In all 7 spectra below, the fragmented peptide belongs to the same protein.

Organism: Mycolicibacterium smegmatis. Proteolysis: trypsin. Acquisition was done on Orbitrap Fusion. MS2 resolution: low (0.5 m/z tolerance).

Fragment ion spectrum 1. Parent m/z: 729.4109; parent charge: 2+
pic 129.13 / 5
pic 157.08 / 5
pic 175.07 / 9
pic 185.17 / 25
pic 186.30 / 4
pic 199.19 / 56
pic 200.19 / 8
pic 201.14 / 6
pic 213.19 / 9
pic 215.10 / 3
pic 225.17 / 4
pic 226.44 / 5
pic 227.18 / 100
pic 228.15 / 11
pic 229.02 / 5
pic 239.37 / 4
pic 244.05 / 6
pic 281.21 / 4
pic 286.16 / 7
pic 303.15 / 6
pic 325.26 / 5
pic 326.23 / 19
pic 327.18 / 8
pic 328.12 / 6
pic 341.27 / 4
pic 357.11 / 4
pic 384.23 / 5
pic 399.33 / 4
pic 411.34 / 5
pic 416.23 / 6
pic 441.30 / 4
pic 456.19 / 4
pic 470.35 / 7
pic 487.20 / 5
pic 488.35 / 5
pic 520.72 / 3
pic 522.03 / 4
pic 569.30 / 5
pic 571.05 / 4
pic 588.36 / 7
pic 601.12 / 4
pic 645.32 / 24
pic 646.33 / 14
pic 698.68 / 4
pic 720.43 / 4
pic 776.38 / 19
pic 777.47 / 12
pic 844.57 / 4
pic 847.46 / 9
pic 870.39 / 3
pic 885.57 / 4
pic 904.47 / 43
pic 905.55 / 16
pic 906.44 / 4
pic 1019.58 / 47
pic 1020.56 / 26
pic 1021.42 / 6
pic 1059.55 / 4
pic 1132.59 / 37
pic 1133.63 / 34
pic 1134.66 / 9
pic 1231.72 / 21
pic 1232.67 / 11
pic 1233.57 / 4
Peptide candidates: {"ILVIDGAMGTAIQR": "almost certain"}
Ions assigned: 175.07 [y_1], 303.15 [y_2], 416.23 [y_3], 487.20 [y_4], 588.36 [y_5], 645.32 [y_6], 776.38 [y_7], 847.46 [y_8], 904.47 [y_9], 1019.58 [y_10], 1132.59 [y_11], 1231.72 [y_12], 227.18 [b_2], 326.23 [b_3], 870.39 [b_9], 157.08 [y_1-H2O], 286.16 [y_2-NH3], 399.33 [y_3-NH3], 470.35 [y_4-NH3], 199.19 [a_2], 411.34 [a_4], 720.43 [precursor-H2O 2+], 777.47 [y_7 isotope], 905.55 [y_9 isotope], 1020.56 [y_10 isotope], 1232.67 [y_12 isotope]

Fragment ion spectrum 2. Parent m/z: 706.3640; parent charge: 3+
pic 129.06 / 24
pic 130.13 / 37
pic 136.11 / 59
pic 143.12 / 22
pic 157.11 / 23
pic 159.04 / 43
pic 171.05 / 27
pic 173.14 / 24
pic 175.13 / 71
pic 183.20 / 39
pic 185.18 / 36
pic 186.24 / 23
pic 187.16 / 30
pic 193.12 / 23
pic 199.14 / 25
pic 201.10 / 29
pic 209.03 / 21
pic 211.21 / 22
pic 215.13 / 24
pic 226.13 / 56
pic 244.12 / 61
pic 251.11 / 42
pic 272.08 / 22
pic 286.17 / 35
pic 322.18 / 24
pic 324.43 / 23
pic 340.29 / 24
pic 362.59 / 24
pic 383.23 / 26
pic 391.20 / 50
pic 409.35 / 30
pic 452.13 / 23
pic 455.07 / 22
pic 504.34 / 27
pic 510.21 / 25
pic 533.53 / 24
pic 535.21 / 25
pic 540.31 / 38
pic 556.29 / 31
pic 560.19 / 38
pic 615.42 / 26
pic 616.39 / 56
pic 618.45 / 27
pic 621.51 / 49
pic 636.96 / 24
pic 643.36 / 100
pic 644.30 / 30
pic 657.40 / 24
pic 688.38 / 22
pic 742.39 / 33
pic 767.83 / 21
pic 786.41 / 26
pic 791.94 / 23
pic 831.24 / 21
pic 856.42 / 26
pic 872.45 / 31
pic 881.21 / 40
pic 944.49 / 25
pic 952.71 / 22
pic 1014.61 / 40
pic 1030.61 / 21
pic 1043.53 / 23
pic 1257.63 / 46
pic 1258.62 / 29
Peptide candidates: {"ENLPGVHISGGISNVSFSFR": "almost certain"}
Ions assigned: 175.13 [y_1], 322.18 [y_2], 409.35 [y_3], 556.29 [y_4], 643.36 [y_5], 742.39 [y_6], 856.42 [y_7], 1257.63 [y_12], 881.21 [y_17 2+], 244.12 [b_2], 688.38 [b_14 2+], 157.11 [y_1-H2O], 226.13 [b_2-H2O], 1043.53 [b_11-H2O], 644.30 [y_5 isotope], 1258.62 [y_12 isotope]

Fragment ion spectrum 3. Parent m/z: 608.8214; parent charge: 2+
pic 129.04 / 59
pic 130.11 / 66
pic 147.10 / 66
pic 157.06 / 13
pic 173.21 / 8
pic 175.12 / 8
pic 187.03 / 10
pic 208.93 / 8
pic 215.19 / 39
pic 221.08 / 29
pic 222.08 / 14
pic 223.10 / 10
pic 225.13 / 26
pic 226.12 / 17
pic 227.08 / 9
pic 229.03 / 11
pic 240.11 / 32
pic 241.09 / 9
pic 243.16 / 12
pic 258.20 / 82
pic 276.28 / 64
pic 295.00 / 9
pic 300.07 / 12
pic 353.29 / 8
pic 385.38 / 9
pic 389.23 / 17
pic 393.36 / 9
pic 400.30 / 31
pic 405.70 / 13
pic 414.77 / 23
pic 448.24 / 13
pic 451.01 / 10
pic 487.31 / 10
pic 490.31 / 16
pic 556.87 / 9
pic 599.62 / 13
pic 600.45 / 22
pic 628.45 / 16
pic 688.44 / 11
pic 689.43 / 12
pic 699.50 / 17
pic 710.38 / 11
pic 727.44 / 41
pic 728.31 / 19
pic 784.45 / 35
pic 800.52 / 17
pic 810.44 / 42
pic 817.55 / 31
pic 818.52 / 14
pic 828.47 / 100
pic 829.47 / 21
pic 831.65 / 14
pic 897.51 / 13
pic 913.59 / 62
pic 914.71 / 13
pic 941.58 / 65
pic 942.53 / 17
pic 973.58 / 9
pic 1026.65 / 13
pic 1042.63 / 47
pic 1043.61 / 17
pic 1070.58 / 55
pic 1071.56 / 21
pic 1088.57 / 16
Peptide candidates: {"NERPMVTLEK": "almost certain"}
Ions assigned: 147.10 [y_1], 276.28 [y_2], 389.23 [y_3], 490.31 [y_4], 817.55 [y_7], 973.58 [y_8], 487.31 [y_8 2+], 400.30 [b_3], 628.45 [b_5], 727.44 [b_6], 828.47 [b_7], 941.58 [b_8], 1070.58 [b_9], 258.20 [y_2-H2O], 710.38 [b_6-NH3], 810.44 [b_7-H2O], 800.52 [y_7-NH3 or a_7], 728.31 [b_6 isotope], 818.52 [y_7 isotope], 829.47 [b_7 isotope], 942.53 [b_8 isotope], 1071.56 [b_9 isotope]

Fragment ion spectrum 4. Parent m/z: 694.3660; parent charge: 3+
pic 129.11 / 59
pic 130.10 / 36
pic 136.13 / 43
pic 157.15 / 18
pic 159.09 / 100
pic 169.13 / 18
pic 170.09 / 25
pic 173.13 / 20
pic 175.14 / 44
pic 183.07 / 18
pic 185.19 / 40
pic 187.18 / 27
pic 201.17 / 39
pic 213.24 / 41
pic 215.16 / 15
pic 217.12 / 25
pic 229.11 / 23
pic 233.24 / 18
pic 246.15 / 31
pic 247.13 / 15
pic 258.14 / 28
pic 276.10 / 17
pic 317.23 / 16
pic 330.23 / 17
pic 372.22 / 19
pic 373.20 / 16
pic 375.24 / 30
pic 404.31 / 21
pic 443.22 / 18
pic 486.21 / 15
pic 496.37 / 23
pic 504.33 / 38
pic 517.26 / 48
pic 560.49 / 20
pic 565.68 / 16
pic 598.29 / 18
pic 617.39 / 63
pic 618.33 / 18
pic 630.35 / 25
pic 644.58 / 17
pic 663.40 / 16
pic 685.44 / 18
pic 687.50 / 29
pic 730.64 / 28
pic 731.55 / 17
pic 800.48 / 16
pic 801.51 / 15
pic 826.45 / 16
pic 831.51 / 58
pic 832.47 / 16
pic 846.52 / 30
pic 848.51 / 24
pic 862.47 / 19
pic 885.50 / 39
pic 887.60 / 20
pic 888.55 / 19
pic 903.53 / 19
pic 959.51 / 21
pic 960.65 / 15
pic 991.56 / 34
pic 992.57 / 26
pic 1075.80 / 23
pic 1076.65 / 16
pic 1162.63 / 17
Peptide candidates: {"KLYEEAQEMLDTLIKEK": "almost certain"}
Ions assigned: 276.10 [y_2], 404.31 [y_3], 517.26 [y_4], 630.35 [y_5], 846.52 [y_7], 959.51 [y_8], 663.40 [b_5], 862.47 [b_7], 991.56 [b_8], 496.37 [b_8 2+], 903.53 [b_15 2+], 129.11 [y_1-H2O], 258.14 [y_2-H2O], 136.13 [imm Y], 960.65 [y_8 isotope], 992.57 [b_8 isotope]

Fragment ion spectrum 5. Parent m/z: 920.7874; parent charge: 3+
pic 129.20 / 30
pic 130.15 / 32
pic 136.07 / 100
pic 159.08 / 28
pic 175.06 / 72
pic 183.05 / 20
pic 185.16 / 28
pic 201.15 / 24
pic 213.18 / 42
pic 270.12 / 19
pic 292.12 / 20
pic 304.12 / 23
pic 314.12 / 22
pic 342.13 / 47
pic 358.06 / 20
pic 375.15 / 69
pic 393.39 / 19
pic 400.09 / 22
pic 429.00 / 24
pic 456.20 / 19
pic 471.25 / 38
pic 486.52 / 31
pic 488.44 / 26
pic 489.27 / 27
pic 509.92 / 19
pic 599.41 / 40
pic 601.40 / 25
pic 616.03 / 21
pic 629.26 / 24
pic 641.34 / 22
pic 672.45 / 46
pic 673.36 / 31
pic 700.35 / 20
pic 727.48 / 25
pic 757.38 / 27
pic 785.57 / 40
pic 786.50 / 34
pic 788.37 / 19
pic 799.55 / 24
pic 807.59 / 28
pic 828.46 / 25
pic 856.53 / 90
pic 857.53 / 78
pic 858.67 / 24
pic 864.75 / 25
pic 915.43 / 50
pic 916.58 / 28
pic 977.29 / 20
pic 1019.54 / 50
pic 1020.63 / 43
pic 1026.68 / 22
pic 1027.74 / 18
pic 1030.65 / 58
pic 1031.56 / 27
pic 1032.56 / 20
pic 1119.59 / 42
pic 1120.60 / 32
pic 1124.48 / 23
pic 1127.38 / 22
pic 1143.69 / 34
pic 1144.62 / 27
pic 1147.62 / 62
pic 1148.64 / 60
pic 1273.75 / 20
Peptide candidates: {"VRTELWAYQPDEELDNEALIAER": "almost certain"}
Ions assigned: 175.06 [y_1], 304.12 [y_2], 375.15 [y_3], 488.44 [y_4], 601.40 [y_5], 672.45 [y_6], 915.43 [y_8], 1030.65 [y_9], 1143.69 [y_10], 807.59 [y_14 2+], 486.52 [b_4], 599.41 [b_5], 785.57 [b_6], 393.39 [b_6 2+], 856.53 [b_7], 429.00 [b_7 2+], 1019.54 [b_8], 1147.62 [b_9], 828.46 [a_7], 136.07 [imm Y], 159.08 [imm W], 916.58 [y_8 isotope], 1031.56 [y_9 isotope], 1144.62 [y_10 isotope]

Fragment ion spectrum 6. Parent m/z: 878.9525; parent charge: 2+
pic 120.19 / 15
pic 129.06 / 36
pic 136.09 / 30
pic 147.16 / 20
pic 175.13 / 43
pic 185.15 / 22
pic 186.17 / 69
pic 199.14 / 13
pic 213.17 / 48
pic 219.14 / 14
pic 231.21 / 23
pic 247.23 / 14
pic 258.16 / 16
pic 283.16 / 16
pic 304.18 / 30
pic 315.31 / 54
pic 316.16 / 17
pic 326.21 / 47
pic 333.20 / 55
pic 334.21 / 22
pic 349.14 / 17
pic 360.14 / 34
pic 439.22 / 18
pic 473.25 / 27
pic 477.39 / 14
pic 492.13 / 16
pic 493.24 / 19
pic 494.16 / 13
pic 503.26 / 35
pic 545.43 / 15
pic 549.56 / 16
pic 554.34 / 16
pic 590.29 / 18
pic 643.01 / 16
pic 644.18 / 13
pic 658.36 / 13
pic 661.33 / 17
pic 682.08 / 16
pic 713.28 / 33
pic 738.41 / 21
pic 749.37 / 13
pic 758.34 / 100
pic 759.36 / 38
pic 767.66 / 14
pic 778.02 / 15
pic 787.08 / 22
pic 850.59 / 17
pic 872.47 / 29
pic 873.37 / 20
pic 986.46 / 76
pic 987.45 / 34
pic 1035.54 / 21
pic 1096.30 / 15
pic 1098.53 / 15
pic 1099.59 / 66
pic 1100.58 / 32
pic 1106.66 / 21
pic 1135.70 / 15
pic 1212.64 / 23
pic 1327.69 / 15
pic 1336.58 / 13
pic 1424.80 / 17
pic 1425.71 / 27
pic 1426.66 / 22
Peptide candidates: {"GKFPDILNNPASGEAAR": "almost certain"}
Ions assigned: 175.13 [y_1], 503.26 [y_5], 590.29 [y_6], 661.33 [y_7], 758.34 [y_8], 872.47 [y_9], 986.46 [y_10], 1099.59 [y_11], 1212.64 [y_12], 1327.69 [y_13], 1424.80 [y_14], 713.28 [y_14 2+], 850.59 [y_16 2+], 186.17 [b_2], 333.20 [b_3], 545.43 [b_5], 658.36 [b_6], 120.19 [imm F], 759.36 [y_8 isotope], 873.37 [y_9 isotope], 987.45 [y_10 isotope], 1100.58 [y_11 isotope]

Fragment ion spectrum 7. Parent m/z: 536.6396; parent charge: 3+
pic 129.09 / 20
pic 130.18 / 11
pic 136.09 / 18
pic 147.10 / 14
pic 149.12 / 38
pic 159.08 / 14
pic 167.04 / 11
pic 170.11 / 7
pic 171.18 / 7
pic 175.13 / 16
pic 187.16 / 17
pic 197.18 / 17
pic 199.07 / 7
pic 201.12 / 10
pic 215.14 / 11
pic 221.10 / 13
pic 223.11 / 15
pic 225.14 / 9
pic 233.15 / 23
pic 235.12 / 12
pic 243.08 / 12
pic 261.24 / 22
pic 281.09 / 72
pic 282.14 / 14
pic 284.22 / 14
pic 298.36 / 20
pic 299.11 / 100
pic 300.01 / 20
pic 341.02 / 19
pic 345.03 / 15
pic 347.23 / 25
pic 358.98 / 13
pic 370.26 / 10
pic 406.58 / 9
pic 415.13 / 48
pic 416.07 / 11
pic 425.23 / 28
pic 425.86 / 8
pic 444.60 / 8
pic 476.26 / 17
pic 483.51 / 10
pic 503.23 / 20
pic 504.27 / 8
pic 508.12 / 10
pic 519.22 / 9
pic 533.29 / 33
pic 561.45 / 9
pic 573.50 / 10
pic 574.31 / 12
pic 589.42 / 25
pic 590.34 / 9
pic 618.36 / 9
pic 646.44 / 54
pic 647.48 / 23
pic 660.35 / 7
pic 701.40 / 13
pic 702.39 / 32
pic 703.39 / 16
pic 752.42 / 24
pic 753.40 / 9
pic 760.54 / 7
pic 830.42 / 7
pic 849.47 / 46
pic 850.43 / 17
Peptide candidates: {"KAVAYLLPYIEAEK": "almost certain"}
Ions assigned: 147.10 [y_1], 347.23 [y_3], 476.26 [y_4], 589.42 [y_5], 752.42 [y_6], 849.47 [y_7], 425.23 [y_7 2+], 299.11 [b_3], 370.26 [b_4], 533.29 [b_5], 646.44 [b_6], 129.09 [y_1-H2O], 136.09 [imm Y], 590.34 [y_5 isotope], 647.48 [b_6 isotope], 753.40 [y_6 isotope], 850.43 [y_7 isotope]

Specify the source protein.
Methionine synthase (metH, A0QZX6).

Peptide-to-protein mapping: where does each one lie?
ILVIDGAMGTAIQR (29-42), ENLPGVHISGGISNVSFSFR (562-581), KAVAYLLPYIEAEK (740-753), NERPMVTLEK (914-923), GKFPDILNNPASGEAAR (975-991), KLYEEAQEMLDTLIKEK (992-1008), VRTELWAYQPDEELDNEALIAER (1125-1147).

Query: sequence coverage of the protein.
115 of its 1246 residues (9%).